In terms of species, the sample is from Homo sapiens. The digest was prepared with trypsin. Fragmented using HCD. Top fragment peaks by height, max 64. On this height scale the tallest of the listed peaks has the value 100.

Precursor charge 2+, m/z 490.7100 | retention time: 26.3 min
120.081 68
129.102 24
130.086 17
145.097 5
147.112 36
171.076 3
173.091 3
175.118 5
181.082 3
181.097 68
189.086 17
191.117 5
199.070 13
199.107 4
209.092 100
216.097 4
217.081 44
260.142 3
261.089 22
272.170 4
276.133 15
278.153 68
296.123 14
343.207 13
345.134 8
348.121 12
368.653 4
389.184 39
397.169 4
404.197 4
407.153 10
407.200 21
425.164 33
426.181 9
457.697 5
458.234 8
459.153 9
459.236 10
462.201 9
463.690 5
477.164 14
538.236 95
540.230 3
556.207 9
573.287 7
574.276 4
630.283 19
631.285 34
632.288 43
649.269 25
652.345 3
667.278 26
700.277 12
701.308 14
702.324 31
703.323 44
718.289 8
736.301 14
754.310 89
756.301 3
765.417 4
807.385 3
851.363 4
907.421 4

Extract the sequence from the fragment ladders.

With m/z 490.7100 and charge 2+, the precursor has a neutral mass of 979.405 Da.

y series from the C-terminal end, starting value H2O + H+ (19.018):
y1 147.112: +128.094 = K
y2 278.153: +131.041 = M
y3 407.200: +129.047 = E
y4 538.236: +131.036 = M
y5 667.278: +129.042 = a mass that would fit E
y6 754.310: +87.032 = S
y7 851.363: +97.053 = P
MH+ - last y ion: 129.05 = E

From these steps alone: EPS<129.042>MEMK.

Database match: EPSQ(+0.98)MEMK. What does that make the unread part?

Gap 129.042 -> Q(+0.98) (129.043)
Total: 979.399 Da calculated, 979.405 Da from the precursor.

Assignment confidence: 0.90
Fragment annotation:
- 129.102: y(1)-H2O
- 130.086: y(1)-NH3
- 147.112: y(1)
- 189.086: int SQ(+0.98)-CO
- 199.070: int SQ(+0.98)-H2O
- 199.107: a(2)
- 209.092: b(2)-H2O
- 217.081: int SQ(+0.98)
- 260.142: y(2)-H2O
- 261.089: int Q(+0.98)M
- 278.153: y(2)
- 296.123: b(3)-H2O
- 348.121: int SQ(+0.98)M
- 368.653: y(6)-H2O++
- 389.184: y(3)-H2O
- 407.200: y(3)
- 425.164: b(4)-H2O
- 426.181: y(7)++
- 477.164: int SQ(+0.98)ME
- 538.236: y(4)
- 556.207: b(5)-H2O
- 649.269: y(5)-H2O
- 667.278: y(5)
- 736.301: y(6)-H2O
- 754.310: y(6)
- 851.363: y(7)